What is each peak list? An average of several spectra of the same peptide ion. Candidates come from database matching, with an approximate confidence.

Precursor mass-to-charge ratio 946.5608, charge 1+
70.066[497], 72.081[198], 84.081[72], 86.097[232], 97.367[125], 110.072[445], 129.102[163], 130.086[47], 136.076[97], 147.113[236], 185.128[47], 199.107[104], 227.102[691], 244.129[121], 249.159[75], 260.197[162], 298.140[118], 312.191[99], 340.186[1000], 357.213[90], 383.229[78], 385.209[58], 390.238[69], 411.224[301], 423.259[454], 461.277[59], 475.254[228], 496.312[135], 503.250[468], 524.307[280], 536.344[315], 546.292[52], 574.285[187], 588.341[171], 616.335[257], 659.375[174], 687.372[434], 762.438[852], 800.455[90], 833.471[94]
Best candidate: IAPELYLK
How sure: 99%
Chemical formula: C46H75N9O12
Share of listed intensity explained: 79%
Order not shown by the fragments: P3-E4
Fragment annotation:
ion	m/z
y1	147.113
y2	260.197
y3	423.259
y4	536.344
y6	762.438
y7	833.471
b2	185.128
b4	411.224
b5	524.307
b6	687.372
b7	800.455
y1-H2O	129.102
a4	383.229
a5	496.312
a6	659.375
int. PE-CO	199.107
int. PE	227.102
int. APE	298.140
int. PEL	340.186
int. LYL	390.238
int. PELY	503.250
int. PELYL	616.335
P immonium	70.066
K-NH3 immonium	84.081
L/I immonium	86.097
Y immonium	136.076

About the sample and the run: Species: Escherichia coli. The peptide ions were fragmented by HCD.